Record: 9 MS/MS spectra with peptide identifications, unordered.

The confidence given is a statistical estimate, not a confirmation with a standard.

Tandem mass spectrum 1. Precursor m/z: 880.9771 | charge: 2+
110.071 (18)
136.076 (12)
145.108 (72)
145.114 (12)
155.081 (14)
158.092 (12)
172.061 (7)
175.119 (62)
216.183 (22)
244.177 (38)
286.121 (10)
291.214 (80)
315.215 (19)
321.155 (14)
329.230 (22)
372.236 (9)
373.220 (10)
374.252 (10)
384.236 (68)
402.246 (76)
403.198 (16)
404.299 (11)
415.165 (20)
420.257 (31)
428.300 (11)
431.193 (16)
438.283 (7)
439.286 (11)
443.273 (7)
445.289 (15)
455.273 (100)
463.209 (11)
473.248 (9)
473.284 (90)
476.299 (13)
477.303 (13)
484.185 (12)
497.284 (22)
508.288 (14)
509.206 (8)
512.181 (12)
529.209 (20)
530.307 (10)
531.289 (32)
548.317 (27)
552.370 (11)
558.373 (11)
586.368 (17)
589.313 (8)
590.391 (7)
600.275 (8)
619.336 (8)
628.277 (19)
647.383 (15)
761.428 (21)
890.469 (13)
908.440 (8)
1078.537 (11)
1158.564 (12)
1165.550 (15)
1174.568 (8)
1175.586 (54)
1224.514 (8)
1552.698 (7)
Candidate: [iTRAQ4plex]-VASALPGMENVQEK[iTRAQ4plex]
Probability: 99%
Chemical formula: C70[13C]6H129N19[15N]2O24S
Neutral mass: 1759.940 Da
What each peak is: cleaved tag = 145.108, int(PG) = 155.081, a1+ = 216.183, b1+ = 244.177, int(PGM) = 286.121, y1+ = 291.214, b2+ = 315.215, a3+ = 374.252, b3-H2O+ = 384.236, b3+ = 402.246, int(PGME) = 415.165, y2+ = 420.257, a4+ = 445.289, b4-H2O+ = 455.273, b4+ = 473.284, int(PGMEN) = 529.209, y3-H2O+ = 530.307, y3-NH3+ = 531.289, y3+ = 548.317, a5+ = 558.373, b5+ = 586.368, int(PGMENV) = 628.277, y4+ = 647.383, y5+ = 761.428, y6+ = 890.469, y8+ = 1078.537, y9-NH3+ = 1158.564, y9+ = 1175.586

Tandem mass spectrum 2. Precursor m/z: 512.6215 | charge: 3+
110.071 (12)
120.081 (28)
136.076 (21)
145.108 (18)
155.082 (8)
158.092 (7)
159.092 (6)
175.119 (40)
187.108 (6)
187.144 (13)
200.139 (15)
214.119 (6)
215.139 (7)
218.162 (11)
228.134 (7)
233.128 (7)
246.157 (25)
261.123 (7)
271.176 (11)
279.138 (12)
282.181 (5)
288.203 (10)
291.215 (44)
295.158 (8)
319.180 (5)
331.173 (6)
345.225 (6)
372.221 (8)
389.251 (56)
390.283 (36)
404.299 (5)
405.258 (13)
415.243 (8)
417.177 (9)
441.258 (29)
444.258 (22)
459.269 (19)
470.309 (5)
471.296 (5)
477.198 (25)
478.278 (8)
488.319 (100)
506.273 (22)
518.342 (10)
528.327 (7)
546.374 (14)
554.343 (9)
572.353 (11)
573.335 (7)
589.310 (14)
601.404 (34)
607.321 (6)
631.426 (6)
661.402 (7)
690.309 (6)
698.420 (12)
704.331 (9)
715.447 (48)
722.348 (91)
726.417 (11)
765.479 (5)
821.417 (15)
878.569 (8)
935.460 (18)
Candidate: [iTRAQ4plex]-TPYTDVNIVTIR
Probability: 99%
Chemical formula: C66[13C]3H114N17[15N]O21
Neutral mass: 1534.843 Da
What each peak is: imm. Y = 136.076, cleaved tag = 145.108, y1-NH3+ = 158.092, y1+ = 175.119, int(TI-CO) = 187.144, int(NI-CO) = 200.139, int(VN) = 214.119, int(TI) = 215.139, a1+ = 218.162, int(NI) = 228.134, int(PY-CO) = 233.128, b1+ = 246.157, int(PY) = 261.123, y2-NH3+ = 271.176, y2+ = 288.203, y3-NH3+ = 372.221, y3+ = 389.251, y4-H2O+ = 470.309, y4-NH3+ = 471.296, int(PYTD) = 477.198, a3+ = 478.278, y4+ = 488.319, b3+ = 506.273, b4-H2O+ = 589.310, y5+ = 601.404, b4+ = 607.321, int(PYTDVN) = 690.309, y6-NH3+ = 698.420, b5-H2O+ = 704.331, y6+ = 715.447, b5+ = 722.348, b6+ = 821.417, b7+ = 935.460

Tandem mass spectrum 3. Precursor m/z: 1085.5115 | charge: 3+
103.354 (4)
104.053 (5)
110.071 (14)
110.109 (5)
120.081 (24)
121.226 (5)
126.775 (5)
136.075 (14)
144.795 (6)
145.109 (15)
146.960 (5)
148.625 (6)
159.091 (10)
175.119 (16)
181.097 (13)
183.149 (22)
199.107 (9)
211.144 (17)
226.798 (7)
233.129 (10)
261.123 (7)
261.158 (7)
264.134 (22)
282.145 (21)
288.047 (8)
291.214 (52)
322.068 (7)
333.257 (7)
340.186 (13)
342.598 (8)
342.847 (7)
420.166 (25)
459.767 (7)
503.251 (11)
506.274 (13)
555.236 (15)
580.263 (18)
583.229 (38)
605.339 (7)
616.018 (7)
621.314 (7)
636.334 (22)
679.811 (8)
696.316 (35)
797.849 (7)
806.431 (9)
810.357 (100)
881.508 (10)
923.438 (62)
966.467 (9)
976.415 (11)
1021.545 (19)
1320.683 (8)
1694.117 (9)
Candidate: [iTRAQ4plex]-C[Carbamidomethyl]DYINIPTTVFTPLEYGC[Carbamidomethyl]C[Carbamidomethyl]GLSEEK[iTRAQ4plex]
Probability: 90%
Chemical formula: C137[13C]6H220N32[15N]2O46S3
Neutral mass: 3253.513 Da
What each peak is: imm. F = 120.081, imm. Y = 136.075, cleaved tag = 145.109, int(PT-H2O) = 181.097, int(IP-CO) = 183.149, int(PT) = 199.107, int(IP) = 211.144, y1+ = 291.214, int(PLE) = 340.186, b2+ = 420.166, int(PLEY) = 503.251, a3+ = 555.236, b3+ = 583.229, y4+ = 636.334, b4+ = 696.316, y6+ = 806.431, b5+ = 810.357, b6+ = 923.438, y7+ = 966.467

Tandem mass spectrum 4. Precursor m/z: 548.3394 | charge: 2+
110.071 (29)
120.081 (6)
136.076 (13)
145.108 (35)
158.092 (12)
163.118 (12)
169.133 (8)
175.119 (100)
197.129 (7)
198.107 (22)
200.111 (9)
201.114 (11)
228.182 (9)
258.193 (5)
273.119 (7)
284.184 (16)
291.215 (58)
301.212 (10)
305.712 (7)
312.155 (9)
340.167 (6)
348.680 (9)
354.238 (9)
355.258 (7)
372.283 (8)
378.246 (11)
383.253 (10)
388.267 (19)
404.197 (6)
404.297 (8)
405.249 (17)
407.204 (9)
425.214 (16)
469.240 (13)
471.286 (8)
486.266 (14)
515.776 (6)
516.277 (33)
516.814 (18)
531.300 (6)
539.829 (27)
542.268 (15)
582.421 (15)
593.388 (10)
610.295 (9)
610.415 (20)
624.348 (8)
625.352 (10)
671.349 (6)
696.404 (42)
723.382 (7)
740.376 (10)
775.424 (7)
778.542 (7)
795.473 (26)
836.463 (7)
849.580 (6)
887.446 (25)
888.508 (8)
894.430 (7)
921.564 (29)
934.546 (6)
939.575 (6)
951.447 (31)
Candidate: [iTRAQ4plex]-RVPIPVDR
Probability: 99%
Chemical formula: C46[13C]3H86N15[15N]O12
Neutral mass: 1094.664 Da
What each peak is: cleaved tag = 145.108, y1-NH3+ = 158.092, y1+ = 175.119, y2-NH3+ = 273.119, b1+ = 301.212, b4++ = 305.712, int(PVD) = 312.155, b5++ = 354.238, a2+ = 372.283, b2-NH3+ = 383.253, y4-NH3+ = 469.240, y4+ = 486.266, p-NH3++ = 539.829, a4+ = 582.421, b4-NH3+ = 593.388, b4+ = 610.415, y6+ = 696.404, y7+ = 795.473, b7+ = 921.564

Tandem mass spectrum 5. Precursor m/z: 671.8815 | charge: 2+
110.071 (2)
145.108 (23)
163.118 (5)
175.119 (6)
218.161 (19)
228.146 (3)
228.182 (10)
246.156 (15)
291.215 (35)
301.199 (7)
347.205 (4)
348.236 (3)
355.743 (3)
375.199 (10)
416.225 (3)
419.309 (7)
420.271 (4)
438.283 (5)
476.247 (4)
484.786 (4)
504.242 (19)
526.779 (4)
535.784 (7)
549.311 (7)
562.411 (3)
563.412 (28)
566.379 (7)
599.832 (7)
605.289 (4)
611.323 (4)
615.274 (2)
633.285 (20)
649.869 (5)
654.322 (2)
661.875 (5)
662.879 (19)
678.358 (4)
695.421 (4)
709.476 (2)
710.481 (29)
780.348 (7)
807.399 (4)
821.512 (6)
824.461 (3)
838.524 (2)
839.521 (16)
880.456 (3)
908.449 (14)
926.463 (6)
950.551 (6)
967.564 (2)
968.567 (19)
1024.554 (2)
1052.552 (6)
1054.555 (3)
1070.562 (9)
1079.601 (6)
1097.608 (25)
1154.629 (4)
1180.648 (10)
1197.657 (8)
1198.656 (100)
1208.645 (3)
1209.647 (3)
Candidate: [iTRAQ4plex]-TEEEFK[iTRAQ4plex]K[iTRAQ4plex]
Probability: 99%
Chemical formula: C52[13C]9H99N12[15N]3O18
Neutral mass: 1341.748 Da
What each peak is: cleaved tag = 145.108, a1+ = 218.161, b1+ = 246.156, y1+ = 291.215, a2+ = 347.205, b2+ = 375.199, int(FK[iTRAQ4plex]) = 420.271, a3+ = 476.247, y5++ = 484.786, b3+ = 504.242, b6++ = 526.779, y6++ = 549.311, y2+ = 563.412, a4+ = 605.289, b4-H2O+ = 615.274, b4+ = 633.285, p-H2O++ = 662.879, int(EEFK[iTRAQ4plex]) = 678.358, y3+ = 710.481, b5+ = 780.348, y4-H2O+ = 821.512, y4+ = 839.521, y5-H2O+ = 950.551, y5+ = 968.567, a6+ = 1024.554, b6+ = 1052.552, y6-H2O+ = 1079.601, y6+ = 1097.608

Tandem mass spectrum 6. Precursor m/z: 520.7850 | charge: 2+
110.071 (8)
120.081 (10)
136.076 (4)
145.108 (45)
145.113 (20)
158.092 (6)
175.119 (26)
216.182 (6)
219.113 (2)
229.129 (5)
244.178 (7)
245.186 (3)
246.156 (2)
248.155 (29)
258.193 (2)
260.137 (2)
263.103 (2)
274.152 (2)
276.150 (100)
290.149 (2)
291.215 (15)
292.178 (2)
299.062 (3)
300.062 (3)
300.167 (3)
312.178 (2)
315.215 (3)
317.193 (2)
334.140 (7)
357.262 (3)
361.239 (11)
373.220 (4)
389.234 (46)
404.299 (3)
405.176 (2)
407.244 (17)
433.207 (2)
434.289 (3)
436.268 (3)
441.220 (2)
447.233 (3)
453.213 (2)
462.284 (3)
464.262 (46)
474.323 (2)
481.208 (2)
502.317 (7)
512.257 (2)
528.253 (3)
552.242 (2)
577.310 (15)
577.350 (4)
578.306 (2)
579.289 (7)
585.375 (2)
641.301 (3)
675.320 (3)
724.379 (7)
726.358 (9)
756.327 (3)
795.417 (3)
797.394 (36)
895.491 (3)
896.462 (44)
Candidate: [iTRAQ4plex]-VAFDFAAR
Probability: 99%
Chemical formula: C46[13C]3H73N12[15N]O12
Neutral mass: 1039.555 Da
What each peak is: imm. F = 120.081, cleaved tag = 145.108, y1-NH3+ = 158.092, y1+ = 175.119, a1+ = 216.182, y2-NH3+ = 229.129, b1+ = 244.178, y2+ = 246.156, y5++ = 290.149, y3-NH3+ = 300.167, b2+ = 315.215, y3+ = 317.193, int(AFD) = 334.140, int(DFAA) = 405.176, a3+ = 434.289, y4-NH3+ = 447.233, b3+ = 462.284, y4+ = 464.262, int(AFDF) = 481.208, b4+ = 577.310, y5+ = 579.289, b5+ = 724.379, y6+ = 726.358, b6+ = 795.417, y7+ = 797.394

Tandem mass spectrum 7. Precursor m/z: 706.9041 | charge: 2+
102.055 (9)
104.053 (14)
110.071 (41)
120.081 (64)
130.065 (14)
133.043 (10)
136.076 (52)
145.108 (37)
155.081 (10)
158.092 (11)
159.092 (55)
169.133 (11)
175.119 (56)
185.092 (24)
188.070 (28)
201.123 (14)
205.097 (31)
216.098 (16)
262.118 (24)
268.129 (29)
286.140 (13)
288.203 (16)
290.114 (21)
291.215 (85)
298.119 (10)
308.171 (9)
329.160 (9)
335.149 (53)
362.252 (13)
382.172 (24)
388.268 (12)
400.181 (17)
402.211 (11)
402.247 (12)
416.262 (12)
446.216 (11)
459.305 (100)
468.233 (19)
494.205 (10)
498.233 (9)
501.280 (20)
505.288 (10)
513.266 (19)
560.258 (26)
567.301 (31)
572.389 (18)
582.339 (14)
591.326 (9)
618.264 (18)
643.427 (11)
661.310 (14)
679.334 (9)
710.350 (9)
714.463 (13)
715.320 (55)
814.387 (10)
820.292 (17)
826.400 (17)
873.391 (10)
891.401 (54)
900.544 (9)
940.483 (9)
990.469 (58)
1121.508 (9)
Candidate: [Acetyl]-AATNIWAALPAK[iTRAQ4plex]
Probability: 99%
Chemical formula: C63[13C]3H105N16[15N]O17
Neutral mass: 1411.794 Da
What each peak is: cleaved tag = 145.108, imm. W = 159.092, b2+ = 185.092, b3-H2O+ = 268.129, b3+ = 286.140, y1+ = 291.215, int(WAA) = 329.160, y2+ = 362.252, b4-H2O+ = 382.172, b4+ = 400.181, y3+ = 459.305, b5+ = 513.266, y4+ = 572.389, y5+ = 643.427, y6+ = 714.463, y7+ = 900.544

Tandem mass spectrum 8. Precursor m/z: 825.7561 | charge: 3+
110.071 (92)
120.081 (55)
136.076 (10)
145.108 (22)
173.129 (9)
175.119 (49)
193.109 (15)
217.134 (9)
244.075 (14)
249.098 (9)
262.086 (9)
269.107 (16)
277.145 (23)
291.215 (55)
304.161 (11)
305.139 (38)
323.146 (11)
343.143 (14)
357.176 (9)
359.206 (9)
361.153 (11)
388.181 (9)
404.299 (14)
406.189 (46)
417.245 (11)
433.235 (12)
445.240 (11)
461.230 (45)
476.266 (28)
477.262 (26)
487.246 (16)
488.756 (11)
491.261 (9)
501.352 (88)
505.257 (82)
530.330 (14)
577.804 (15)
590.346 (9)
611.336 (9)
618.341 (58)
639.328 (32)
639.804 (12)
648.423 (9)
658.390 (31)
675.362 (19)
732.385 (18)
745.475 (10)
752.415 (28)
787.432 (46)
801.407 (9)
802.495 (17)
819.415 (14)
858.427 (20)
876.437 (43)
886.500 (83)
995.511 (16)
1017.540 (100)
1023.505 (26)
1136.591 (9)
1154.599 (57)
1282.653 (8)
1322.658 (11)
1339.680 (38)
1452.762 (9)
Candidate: [iTRAQ4plex]-C[Carbamidomethyl]TVIGGSGFLGQHMVEQLLER
Probability: 99%
Chemical formula: C104[13C]3H175N30[15N]O32S2
Neutral mass: 2474.246 Da
What each peak is: imm. H = 110.071, imm. F = 120.081, cleaved tag = 145.108, y1+ = 175.119, int(HM) = 269.107, a1+ = 277.145, y2+ = 304.161, b1+ = 305.139, int(GQH) = 323.146, int(VEQ) = 357.176, b2-H2O+ = 388.181, b2+ = 406.189, y3+ = 417.245, a3+ = 477.262, b3-H2O+ = 487.246, b3+ = 505.257, y4+ = 530.330, y9++ = 577.804, a4+ = 590.346, b4+ = 618.341, y5+ = 658.390, b5+ = 675.362, b6+ = 732.385, y6+ = 787.432, b7-H2O+ = 801.407, b7+ = 819.415, b8-H2O+ = 858.427, b8+ = 876.437, y7+ = 886.500, a9+ = 995.511, y8+ = 1017.540, b9+ = 1023.505, b10+ = 1136.591, y9+ = 1154.599, y10+ = 1282.653, y11-NH3+ = 1322.658, y11+ = 1339.680, y12+ = 1452.762

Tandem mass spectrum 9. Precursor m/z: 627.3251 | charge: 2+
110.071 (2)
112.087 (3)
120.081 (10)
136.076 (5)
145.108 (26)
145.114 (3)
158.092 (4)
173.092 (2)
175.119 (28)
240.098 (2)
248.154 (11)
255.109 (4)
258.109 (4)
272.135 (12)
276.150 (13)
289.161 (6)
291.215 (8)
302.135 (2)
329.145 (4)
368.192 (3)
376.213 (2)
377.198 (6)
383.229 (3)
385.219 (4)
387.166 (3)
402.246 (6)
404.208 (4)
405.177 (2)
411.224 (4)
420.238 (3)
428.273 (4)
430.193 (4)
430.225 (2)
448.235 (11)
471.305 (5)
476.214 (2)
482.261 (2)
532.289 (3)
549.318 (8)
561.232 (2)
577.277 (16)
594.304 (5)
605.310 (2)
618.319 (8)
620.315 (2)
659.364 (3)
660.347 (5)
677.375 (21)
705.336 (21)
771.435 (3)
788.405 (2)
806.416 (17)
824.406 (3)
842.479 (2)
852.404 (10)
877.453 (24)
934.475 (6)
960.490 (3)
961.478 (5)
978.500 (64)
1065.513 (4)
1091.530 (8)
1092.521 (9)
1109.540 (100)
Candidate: [iTRAQ4plex]-MTAEQFLNR
Probability: 99%
Chemical formula: C51[13C]3H88N15[15N]O16S
Neutral mass: 1252.636 Da
What each peak is: imm. R-NH3 = 112.087, imm. F = 120.081, cleaved tag = 145.108, y1-NH3+ = 158.092, int(TA) = 173.092, y1+ = 175.119, int(EQ-H2O) = 240.098, a1+ = 248.154, int(EQ) = 258.109, y2-NH3+ = 272.135, b1+ = 276.150, y2+ = 289.161, int(TAE) = 302.135, int(AEQ) = 329.145, b2+ = 377.198, y3-NH3+ = 385.219, int(EQF-H2O) = 387.166, y3+ = 402.246, int(EQF) = 405.177, a3+ = 420.238, int(TAEQ) = 430.193, b3-H2O+ = 430.225, b3+ = 448.235, int(AEQF) = 476.214, y4-NH3+ = 532.289, y4+ = 549.318, b4+ = 577.277, p-H2O++ = 618.319, y5-NH3+ = 660.347, y5+ = 677.375, b5+ = 705.336, y6-H2O+ = 788.405, y6+ = 806.416, a6+ = 824.406, b6+ = 852.404, y7+ = 877.453, y8-H2O+ = 960.490, y8-NH3+ = 961.478, y8+ = 978.500

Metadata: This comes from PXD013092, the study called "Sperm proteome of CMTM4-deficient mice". Source species: Mus musculus. Sample conditions: material: sperm; itraq mix: Cmtm4 knockout and wild type. The enzyme used for digestion was trypsin. Spectrometer: Q Exactive.